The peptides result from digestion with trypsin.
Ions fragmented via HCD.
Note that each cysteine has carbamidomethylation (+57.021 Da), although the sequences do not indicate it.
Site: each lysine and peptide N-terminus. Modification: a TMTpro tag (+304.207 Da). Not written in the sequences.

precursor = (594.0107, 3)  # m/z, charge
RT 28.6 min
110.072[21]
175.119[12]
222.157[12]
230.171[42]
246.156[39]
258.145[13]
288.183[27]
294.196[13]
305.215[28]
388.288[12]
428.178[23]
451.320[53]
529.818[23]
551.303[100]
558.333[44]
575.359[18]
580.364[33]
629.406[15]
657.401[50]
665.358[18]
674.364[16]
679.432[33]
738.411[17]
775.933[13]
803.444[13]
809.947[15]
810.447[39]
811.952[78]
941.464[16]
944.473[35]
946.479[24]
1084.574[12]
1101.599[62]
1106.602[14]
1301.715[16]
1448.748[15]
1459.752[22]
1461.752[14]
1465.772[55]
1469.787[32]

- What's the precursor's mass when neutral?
  1779.010 Da, obtained as 3 × (m/z − 1.00728).

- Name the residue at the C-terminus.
  Lysine (K).

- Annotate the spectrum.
  551.303 -> b8^2, 1101.599 -> b8, 451.320 -> y1, 657.401 -> b3-17, 558.333 -> b2-17, 679.432 -> y3, 580.364 -> y2, 305.215 -> cleaved tag, 288.183 -> b2^2, 428.178 -> internal-PSAGD, 575.359 -> b2, 665.358 -> b10^2, 1106.602 -> y8, 1084.574 -> b8-17

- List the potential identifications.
  NRVPSAGDVEK
Estimated confidence: confident, 99%